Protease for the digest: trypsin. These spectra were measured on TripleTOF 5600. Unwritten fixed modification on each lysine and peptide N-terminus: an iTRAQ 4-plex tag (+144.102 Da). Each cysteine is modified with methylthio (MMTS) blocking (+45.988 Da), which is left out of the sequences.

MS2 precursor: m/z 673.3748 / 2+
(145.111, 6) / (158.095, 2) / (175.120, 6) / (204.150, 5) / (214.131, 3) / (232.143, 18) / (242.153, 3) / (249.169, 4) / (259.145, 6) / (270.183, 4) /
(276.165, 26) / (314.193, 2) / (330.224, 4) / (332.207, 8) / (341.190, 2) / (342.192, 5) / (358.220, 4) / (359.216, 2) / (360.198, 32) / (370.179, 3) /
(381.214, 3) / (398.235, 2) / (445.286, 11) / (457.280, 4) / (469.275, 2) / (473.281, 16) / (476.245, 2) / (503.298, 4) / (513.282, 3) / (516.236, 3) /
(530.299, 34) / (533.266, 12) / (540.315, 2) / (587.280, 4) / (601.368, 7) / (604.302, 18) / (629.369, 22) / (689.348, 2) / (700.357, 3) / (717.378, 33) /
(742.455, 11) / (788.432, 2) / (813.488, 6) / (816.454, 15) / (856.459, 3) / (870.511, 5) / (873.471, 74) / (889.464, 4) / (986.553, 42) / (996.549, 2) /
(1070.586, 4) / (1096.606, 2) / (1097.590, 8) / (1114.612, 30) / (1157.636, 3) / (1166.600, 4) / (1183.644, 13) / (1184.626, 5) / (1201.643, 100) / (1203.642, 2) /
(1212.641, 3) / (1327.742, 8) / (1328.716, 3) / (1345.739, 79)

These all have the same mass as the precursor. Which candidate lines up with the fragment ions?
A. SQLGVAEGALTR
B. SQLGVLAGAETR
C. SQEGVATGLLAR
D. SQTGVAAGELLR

B fits best. Count the b and y ions that match: 13 for A, 19 for B, 5 for C and 5 for D.

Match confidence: 0.99
Peak labels: 1345.739 (precursor); 873.471 (y9); 986.553 (y10); 530.299 (b4); 717.378 (y7); 360.198 (b2); 1114.612 (y11); 276.165 (y2); 629.369 (b5); 604.302 (y6); 232.143 (b1); 473.281 (b3); 816.454 (y8); 533.266 (y5); 445.286 (a3); 742.455 (b6); 332.207 (a2); 1097.590 (y11-NH3); 175.120 (y1); 813.488 (b7); 870.511 (b8); 342.192 (b2-H2O); 204.150 (a1); 587.280 (y6-NH3); 1070.586 (b10); 516.236 (y5-NH3); 700.357 (y7-NH3); 856.459 (y9-NH3); 513.282 (b4-NH3); 398.235 (internal QLGV); 476.245 (y4); 1096.606 (y11-H2O)